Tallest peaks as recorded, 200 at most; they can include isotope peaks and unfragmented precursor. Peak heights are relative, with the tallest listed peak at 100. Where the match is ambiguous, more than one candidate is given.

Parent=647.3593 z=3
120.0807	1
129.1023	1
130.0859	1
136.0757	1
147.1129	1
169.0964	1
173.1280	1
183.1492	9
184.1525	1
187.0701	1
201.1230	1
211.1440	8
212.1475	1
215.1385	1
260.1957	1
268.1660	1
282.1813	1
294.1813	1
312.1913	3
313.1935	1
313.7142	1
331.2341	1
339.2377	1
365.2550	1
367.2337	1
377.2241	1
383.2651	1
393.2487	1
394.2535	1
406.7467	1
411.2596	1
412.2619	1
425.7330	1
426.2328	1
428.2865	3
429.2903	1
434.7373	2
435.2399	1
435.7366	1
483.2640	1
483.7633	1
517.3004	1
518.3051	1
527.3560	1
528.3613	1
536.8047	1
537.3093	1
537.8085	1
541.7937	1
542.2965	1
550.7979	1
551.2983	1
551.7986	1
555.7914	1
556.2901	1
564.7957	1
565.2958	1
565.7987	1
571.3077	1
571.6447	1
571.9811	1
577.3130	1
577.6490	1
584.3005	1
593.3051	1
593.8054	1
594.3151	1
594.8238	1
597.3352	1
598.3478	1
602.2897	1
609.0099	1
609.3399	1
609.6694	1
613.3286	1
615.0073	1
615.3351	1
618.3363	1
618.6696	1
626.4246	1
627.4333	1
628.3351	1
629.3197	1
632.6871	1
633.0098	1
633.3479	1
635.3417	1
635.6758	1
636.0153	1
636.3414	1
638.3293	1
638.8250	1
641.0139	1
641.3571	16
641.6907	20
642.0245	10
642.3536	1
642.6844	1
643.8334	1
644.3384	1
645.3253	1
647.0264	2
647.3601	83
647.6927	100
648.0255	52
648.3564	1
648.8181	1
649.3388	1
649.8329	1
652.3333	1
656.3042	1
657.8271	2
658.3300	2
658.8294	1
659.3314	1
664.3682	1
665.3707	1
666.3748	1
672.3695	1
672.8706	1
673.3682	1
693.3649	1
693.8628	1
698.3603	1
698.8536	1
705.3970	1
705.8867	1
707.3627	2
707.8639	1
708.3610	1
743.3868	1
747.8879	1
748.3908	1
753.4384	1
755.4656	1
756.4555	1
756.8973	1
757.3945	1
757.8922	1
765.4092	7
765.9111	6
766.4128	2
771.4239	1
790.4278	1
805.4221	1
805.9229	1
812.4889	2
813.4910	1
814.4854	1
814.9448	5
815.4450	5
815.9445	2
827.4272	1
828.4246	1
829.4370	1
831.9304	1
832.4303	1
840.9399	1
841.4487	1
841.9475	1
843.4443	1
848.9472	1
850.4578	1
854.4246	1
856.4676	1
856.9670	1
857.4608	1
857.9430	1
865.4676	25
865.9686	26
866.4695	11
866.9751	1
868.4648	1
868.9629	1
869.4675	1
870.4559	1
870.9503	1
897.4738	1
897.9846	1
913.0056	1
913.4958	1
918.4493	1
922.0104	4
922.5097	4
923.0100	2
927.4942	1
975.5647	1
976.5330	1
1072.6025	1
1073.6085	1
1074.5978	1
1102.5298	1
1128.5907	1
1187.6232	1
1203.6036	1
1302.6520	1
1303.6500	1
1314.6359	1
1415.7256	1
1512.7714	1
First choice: PLTVWRDPYGEVVPALK (99%)
Molecular formula: C92H142N22O24; Theoretical neutral mass: 1939.0567 Da; Measured neutral mass: 1939.056 Da
What each peak is: 147.1129 (y1), 260.1957 (y2), 331.2341 (y3), 428.2865 (y4), 527.3560 (y5), 626.4246 (y6), 313.7142 (y6++), 755.4656 (y7), 812.4889 (y8), 406.7467 (y8++), 1072.6025 (y10), 536.8047 (y10++), 1187.6232 (y11), 672.3695 (y12++), 765.4092 (y13++), 814.9448 (y14++), 865.4676 (y15++), 577.3130 (y15+++), 922.0104 (y16++), 615.0073 (y16+++), 211.1440 (b2), 312.1913 (b3), 411.2596 (b4), 597.3352 (b5), 753.4384 (b6), 377.2241 (b6++), 868.4648 (b7), 434.7373 (b7++), 483.2640 (b8++), 1128.5907 (b9), 564.7957 (b9++), 593.3051 (b10++), 1314.6359 (b11), 657.8271 (b11++), 707.3627 (b12++), 1512.7714 (b13), 756.8973 (b13++), 805.4221 (b14++), 840.9399 (b15++), 129.1023 (y1-H2O), 130.0859 (y1-NH3), 856.4676 (y15-H2O++), 913.0056 (y16-H2O++), 913.4958 (y16-NH3++), 294.1813 (b3-H2O), 393.2487 (b4-H2O), 850.4578 (b7-H2O), 425.7330 (b7-H2O++), 555.7914 (b9-H2O++), 584.3005 (b10-H2O++), 698.3603 (b12-H2O++), 698.8536 (b12-NH3++), 747.8879 (b13-H2O++), 831.9304 (b15-H2O++), 183.1492 (a2), 383.2651 (a4), 641.3571 (p-H2O+++), 647.3601 (p+++), 169.0964 (PA internal), 173.1280 (TV-CO internal), 187.0701 (GE internal), 201.1230 (TV internal), 215.1385 (LT internal), 268.1660 (VPA internal), 282.1813 (PAL internal), 367.2337 (VVPA internal), 645.3253 (PYGEVV internal), 136.0757 (immonium Y), 184.1525 (a2 M+1), 212.1475 (b2 M+1), 313.1935 (b3 M+1), 394.2535 (b4-H2O M+1), 412.2619 (b4 M+1), 426.2328 (b7-H2O++ M+1), 429.2903 (y4 M+1), 435.2399 (b7++ M+1), 483.7633 (b8++ M+1), 528.3613 (y5 M+1), 537.3093 (y10++ M+1), 537.8085 (y10++ M+2), 556.2901 (b9-H2O++ M+1), 565.2958 (b9++ M+1), 565.7987 (b9++ M+2), 577.6490 (y15+++ M+1), 593.8054 (b10++ M+1), 627.4333 (y6 M+1), 641.6907 (p-H2O+++ M+1), 642.0245 (p-H2O+++ M+2), 642.3536 (p-H2O+++ M+3), 647.6927 (p+++ M+1), 648.0255 (p+++ M+2), 648.3564 (p+++ M+3), 658.3300 (b11++ M+1), 658.8294 (b11++ M+2), 659.3314 (b11++ M+3), 672.8706 (y12++ M+1), 673.3682 (y12++ M+2), 707.8639 (b12++ M+1), 708.3610 (b12++ M+2), 748.3908 (b13-H2O++ M+1), 757.3945 (b13++ M+1), 757.8922 (b13++ M+2), 765.9111 (y13++ M+1), 766.4128 (y13++ M+2), 805.9229 (b14++ M+1), 813.4910 (y8 M+1), 815.4450 (y14++ M+1), 815.9445 (y14++ M+2), 832.4303 (b15-H2O++ M+1), 841.4487 (b15++ M+1), 841.9475 (b15++ M+2), 856.9670 (y15-H2O++ M+1), 865.9686 (y15++ M+1), 866.4695 (y15++ M+2), 866.9751 (y15++ M+3), 869.4675 (b7 M+1), 922.5097 (y16++ M+1), 923.0100 (y16++ M+2), 1073.6085 (y10 M+1)

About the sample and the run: The sample: run type: standard. The fragmentation method was HCD. Source: synthetic peptides.